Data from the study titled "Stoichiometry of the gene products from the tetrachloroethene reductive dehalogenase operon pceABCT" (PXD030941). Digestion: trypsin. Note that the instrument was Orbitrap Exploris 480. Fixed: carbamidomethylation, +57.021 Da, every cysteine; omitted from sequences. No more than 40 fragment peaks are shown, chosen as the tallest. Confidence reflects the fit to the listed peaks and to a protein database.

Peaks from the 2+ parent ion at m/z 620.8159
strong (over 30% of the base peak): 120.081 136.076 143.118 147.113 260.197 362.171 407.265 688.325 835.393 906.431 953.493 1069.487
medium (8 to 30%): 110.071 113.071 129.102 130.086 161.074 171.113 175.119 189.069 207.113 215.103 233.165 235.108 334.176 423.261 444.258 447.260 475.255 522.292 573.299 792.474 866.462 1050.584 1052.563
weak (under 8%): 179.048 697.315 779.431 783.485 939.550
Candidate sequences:
#1 GMVSSNLEYIK (confidence 99%)
Modifications: none | Matched intensity: 33% | Backbone bonds with an ion: 7 of 10 | Observed mass: 1239.617 Da | Specificity: one end was not made by the enzyme
Peaks accounted for:
| m/z | ion |
|---|---|
| 129.102 | y(1)-H2O+ |
| 130.086 | y(1)-NH3+ |
| 136.076 | imm Y |
| 147.113 | y(1)+ |
| 161.074 | a(2)+ |
| 189.069 | b(2)+ |
| 260.197 | y(2)+ |
| 423.261 | y(3)+ |
| 779.431 | y(6)+ |
| 866.462 | y(7)+ |
| 953.493 | y(8)+ |
| 1052.563 | y(9)+ |